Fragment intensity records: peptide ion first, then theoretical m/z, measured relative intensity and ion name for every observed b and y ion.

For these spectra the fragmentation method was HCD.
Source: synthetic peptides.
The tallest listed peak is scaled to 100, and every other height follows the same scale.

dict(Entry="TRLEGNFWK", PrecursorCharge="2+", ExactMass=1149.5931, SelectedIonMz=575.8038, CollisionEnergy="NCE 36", peaks=[(147.113, 43, "y1"), (258.156, 8, "b2"), (333.192, 30, "y2"), (336.177, 4, "b6^2"), (371.240, 3, "b3"), (409.711, 2, "b7^2"), (500.283, 18, "b4"), (502.751, 5, "b8^2"), (525.280, 1, "y8^2"), (557.304, 8, "b5"), (651.325, 4, "y5"), (671.347, 100, "b6"), (780.367, 3, "y6"), (818.416, 91, "b7"), (893.452, 6, "y7"), (1004.495, 18, "b8")])

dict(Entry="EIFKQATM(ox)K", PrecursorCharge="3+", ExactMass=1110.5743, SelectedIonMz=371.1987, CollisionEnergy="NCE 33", peaks=[(147.113, 100, "y1"), (243.134, 6, "b2"), (294.148, 58, "y2"), (361.697, 43, "y6^2"), (395.196, 76, "y3"), (435.231, 24, "y7^2"), (466.233, 58, "y4"), (594.292, 47, "y5"), (646.356, 4, "b5"), (722.387, 11, "y6")])

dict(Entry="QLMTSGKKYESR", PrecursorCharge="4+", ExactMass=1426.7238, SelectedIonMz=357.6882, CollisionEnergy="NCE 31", peaks=[(175.119, 23, "y1"), (242.150, 2, "b2"), (262.151, 66, "y2"), (277.632, 3, "y4^2"), (289.828, 6, "y7^3"), (292.165, 2, "b8^3"), (318.838, 14, "y8^3"), (341.680, 12, "y5^2"), (346.520, 11, "b9^3"), (352.521, 15, "y9^3"), (373.190, 6, "b3"), (391.194, 30, "y3"), (396.201, 6, "y10^3"), (405.727, 15, "y6^2"), (434.238, 48, "y7^2"), (474.238, 1, "b4"), (477.754, 100, "y8^2"), (519.276, 8, "b9^2"), (528.278, 78, "y9^2"), (554.257, 66, "y4"), (593.798, 10, "y10^2"), (682.352, 54, "y5"), (810.447, 3, "y6"), (867.468, 6, "y7"), (954.500, 3, "y8")])

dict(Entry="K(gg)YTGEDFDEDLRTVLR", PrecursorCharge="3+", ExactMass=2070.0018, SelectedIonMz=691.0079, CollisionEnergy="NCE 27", peaks=[(175.119, 2, "y1"), (379.256, 18, "y6^2"), (406.208, 13, "b2"), (436.769, 1, "y7^2"), (501.291, 8, "y8^2"), (507.256, 7, "b3"), (558.804, 1, "y9^2"), (632.338, 9, "y10^2"), (689.852, 8, "y11^2"), (693.320, 1, "b5"), (754.373, 4, "y12^2"), (757.504, 2, "y6"), (782.884, 30, "y13^2"), (808.347, 2, "b6"), (833.408, 100, "y14^2"), (914.939, 24, "y15^2"), (1070.443, 2, "b8"), (1314.512, 3, "b10")])

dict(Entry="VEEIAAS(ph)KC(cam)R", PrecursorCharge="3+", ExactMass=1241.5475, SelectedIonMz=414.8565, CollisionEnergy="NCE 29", peaks=[(175.119, 50, "y1"), (229.118, 100, "b2"), (335.150, 52, "y2"), (386.662, 44, "y6^2"), (443.204, 40, "y7^2"), (463.245, 23, "y3"), (572.247, 30, "y9^2"), (630.243, 13, "y4"), (772.317, 54, "y6")])

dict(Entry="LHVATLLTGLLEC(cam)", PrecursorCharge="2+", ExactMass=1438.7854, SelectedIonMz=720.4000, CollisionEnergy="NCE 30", peaks=[(179.048, 100, "y1"), (251.150, 8, "b2"), (308.091, 32, "y2"), (421.175, 14, "y3"), (453.774, 7, "b9^2"), (510.316, 9, "b10^2"), (522.303, 9, "b5"), (635.388, 18, "b6"), (748.472, 27, "b7"), (849.519, 22, "b8"), (906.541, 50, "b9"), (1019.625, 58, "b10"), (1132.709, 19, "b11"), (1261.751, 17, "b12")])

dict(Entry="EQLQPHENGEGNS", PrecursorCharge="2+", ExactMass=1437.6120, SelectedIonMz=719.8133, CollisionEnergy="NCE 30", peaks=[(106.050, 3, "y1"), (220.093, 12, "y2"), (258.108, 61, "b2"), (277.114, 6, "y3"), (371.193, 18, "b3"), (463.178, 2, "y5"), (499.251, 7, "b4"), (577.221, 4, "y6"), (591.263, 3, "y11^2"), (610.271, 3, "b11^2"), (667.292, 4, "b12^2"), (706.264, 4, "y7"), (733.363, 3, "b6"), (843.323, 16, "y8"), (862.405, 5, "b7"), (940.375, 100, "y9"), (976.448, 5, "b8"), (1068.434, 10, "y10"), (1162.512, 15, "b10"), (1181.518, 24, "y11"), (1219.534, 14, "b11")])

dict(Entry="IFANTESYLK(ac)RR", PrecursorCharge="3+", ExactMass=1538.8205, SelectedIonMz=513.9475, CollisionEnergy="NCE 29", peaks=[(175.119, 1, "y1"), (261.160, 7, "b2"), (432.756, 3, "y6^2"), (497.277, 2, "y7^2"), (547.801, 3, "y8^2"), (604.823, 13, "y9^2"), (640.341, 100, "y10^2"), (713.875, 62, "y11^2")])

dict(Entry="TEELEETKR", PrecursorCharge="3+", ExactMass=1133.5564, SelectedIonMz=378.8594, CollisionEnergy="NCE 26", peaks=[(175.119, 20, "y1"), (202.634, 20, "y3^2"), (231.098, 59, "b2"), (267.156, 6, "y4^2"), (303.214, 14, "y2"), (331.677, 24, "y5^2"), (360.140, 10, "b3"), (388.219, 69, "y6^2"), (404.262, 41, "y3"), (452.740, 98, "y7^2"), (473.224, 4, "b4"), (517.262, 61, "y8^2"), (533.304, 63, "y4"), (662.347, 100, "y5"), (775.431, 29, "y6")])

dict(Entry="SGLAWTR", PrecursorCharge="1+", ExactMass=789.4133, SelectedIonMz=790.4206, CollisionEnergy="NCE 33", peaks=[(175.119, 100, "y1"), (258.145, 75, "b3"), (276.167, 17, "y2"), (329.182, 91, "b4"), (462.246, 13, "y3"), (515.261, 37, "b5"), (533.283, 14, "y4"), (616.309, 16, "b6")])

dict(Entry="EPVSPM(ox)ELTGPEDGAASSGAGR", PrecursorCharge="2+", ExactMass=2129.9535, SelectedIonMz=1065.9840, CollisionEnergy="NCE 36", peaks=[(175.119, 10, "y1"), (227.103, 6, "b2"), (360.199, 12, "y4"), (413.203, 12, "b4"), (447.231, 8, "y5"), (534.263, 11, "y6"), (605.300, 14, "y7"), (657.291, 5, "b6"), (676.337, 6, "y8"), (733.359, 100, "y9"), (848.386, 15, "y10"), (859.886, 5, "y18^2"), (1057.487, 5, "b10"), (1074.481, 44, "y12"), (1131.503, 89, "y13"), (1232.550, 81, "y14"), (1345.634, 28, "y15"), (1474.677, 16, "y16")])